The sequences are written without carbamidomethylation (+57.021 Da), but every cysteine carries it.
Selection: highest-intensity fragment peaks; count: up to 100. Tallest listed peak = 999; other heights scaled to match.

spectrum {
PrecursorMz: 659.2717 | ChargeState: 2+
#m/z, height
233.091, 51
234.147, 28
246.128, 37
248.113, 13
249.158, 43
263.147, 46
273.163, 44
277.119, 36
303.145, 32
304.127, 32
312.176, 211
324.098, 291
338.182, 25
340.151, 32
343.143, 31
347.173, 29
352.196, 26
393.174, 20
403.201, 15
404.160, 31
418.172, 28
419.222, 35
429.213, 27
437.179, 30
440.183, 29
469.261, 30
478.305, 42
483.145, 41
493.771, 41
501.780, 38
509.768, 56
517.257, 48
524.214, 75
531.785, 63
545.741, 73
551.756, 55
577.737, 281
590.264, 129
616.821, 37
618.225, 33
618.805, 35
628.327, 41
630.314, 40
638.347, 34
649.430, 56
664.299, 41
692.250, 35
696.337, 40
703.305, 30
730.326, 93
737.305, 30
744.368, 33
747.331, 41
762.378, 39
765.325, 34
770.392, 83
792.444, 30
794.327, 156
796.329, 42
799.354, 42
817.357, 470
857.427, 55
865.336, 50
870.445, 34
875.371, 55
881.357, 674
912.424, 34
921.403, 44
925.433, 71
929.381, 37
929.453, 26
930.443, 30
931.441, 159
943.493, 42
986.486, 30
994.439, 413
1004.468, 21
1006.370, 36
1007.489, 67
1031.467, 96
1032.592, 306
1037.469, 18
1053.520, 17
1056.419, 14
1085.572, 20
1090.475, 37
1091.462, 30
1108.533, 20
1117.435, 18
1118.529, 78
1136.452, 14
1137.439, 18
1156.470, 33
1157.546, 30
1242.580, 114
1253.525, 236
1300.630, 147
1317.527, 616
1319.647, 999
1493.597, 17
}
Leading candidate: YCLSGM(ox)YDHR
Assignment confidence: very strong, 99%
PTMs: oxidation on M6 | Formula: C55H80N16O18S2 | Calculated mass: 1316.5278 Da | Error: +0.8 ppm | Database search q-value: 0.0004 | Organism: Mus musculus | Cleavage: one end was not made by the enzyme | Order not shown by the fragments: Y7-D8, H9-R10
Peak annotations:
312.176 y(2) +HR
590.264 y(4) +YD
737.305 y(5) +M(ox)
794.327 y(6) +G
881.357 y(7) +S
994.439 y(8) +L
577.737 y(9)^2 +C
324.098 b(2) +YC
437.179 b(3) +L
524.214 b(4) +S
1006.370 b(8)
730.326 y(6)-CH4SO
817.357 y(7)-CH4SO
930.443 y(8)-CH4SO
1090.475 y(9)-CH4SO
1136.452 y(9)-H2O
1137.439 y(9)-NH3
545.741 y(9)-CH4SO^2
1317.527 precursor
418.172 internal CLSG

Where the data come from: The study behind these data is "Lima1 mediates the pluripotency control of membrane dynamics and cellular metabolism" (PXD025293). The sample was sourced from Mus musculus. Sample conditions: treatment: proximity-dependent biotinylation of Lima1 interactors; extract: anti-biotin antibody enrichment of biotinylated peptides. enzyme=trypsin. Tandem mass spectra were obtained on timsTOF Pro. Fragments with a clear isotope pattern were recalculated as singly charged ions.